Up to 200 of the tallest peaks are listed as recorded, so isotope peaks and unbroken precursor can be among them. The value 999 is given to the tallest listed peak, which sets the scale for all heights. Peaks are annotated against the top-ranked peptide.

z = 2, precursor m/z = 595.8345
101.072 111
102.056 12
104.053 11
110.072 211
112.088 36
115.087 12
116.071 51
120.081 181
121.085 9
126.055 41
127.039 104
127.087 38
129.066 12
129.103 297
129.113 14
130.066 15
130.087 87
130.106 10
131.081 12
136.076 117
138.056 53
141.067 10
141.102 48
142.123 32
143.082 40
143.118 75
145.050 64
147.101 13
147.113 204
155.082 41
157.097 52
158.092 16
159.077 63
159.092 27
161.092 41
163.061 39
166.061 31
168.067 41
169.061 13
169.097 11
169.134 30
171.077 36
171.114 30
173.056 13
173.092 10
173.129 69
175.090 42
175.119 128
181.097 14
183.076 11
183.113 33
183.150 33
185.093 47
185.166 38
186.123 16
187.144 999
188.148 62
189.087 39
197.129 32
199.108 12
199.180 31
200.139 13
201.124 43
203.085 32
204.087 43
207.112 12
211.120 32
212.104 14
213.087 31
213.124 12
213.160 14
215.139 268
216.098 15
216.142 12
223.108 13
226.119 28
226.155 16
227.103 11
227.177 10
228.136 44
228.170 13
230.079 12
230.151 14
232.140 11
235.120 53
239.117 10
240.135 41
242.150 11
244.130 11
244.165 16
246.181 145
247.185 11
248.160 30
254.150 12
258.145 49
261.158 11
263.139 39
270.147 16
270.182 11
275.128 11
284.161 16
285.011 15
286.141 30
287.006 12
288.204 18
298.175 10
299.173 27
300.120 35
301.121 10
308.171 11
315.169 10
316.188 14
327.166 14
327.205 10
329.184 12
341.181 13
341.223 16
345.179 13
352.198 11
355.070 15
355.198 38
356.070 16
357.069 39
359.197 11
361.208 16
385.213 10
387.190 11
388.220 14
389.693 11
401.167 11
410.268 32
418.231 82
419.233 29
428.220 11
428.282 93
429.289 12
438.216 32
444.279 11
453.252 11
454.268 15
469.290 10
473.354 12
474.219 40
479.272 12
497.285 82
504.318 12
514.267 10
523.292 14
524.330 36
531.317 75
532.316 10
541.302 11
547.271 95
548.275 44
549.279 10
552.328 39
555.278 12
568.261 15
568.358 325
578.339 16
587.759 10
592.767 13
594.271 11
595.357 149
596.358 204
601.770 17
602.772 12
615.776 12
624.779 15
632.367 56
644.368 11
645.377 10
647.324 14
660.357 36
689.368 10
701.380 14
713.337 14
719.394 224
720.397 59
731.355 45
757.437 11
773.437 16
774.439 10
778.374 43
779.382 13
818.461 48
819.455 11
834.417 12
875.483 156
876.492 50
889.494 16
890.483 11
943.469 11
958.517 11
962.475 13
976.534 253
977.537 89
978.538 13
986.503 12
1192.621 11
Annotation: 147.113 y1 +K, 246.181 y2 +V, 361.208 y3 +D, 418.231 y4 +G, 531.317 y5 +L, 632.367 y6 +T, 719.394 y7 +S, 818.461 y8 +V, 875.483 y9 +G, 976.534 y10 +T, 215.139 b2 +TL, 316.188 b3 +T, 660.357 b7, 773.437 b8 +L, 129.103 y1-H2O, 130.087 y1-NH3, 228.170 y2-H2O, 308.171 y6-NH3++, 701.380 y7-H2O, 958.517 y10-H2O, 197.129 b2-H2O, 298.175 b3-H2O, 355.198 b4-H2O, 454.268 b5-H2O, 541.302 b6-H2O, 187.144 a2, 226.119 internal GVS-H2O, 240.135 internal TGV-H2O, 244.130 internal GVS, 258.145 internal TGV, 286.141 internal LGD, 345.179 internal TGVS, 387.190 internal TLGD, 188.148 a2 M+1, 216.142 b2 M+1, 247.185 y2 M+1, 419.233 y4 M+1, 532.316 y5 M+1, 720.397 y7 M+1, 774.439 b8 M+1, 876.492 y9 M+1, 977.537 y10 M+1, 978.538 y10 M+2
Call: TLTGVSTLGDVK
P(correct): 99%
Modified residues: none; Precursor mass error: -0.8 ppm; Cleavages seen: 10 of 11; Observed mass: 1189.654 Da

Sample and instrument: The sample under study is from Homo sapiens. Recorded for this sample: material: liver tissue; method: LC-MS/MS, Q Exactive HF. Fragmentation by HCD.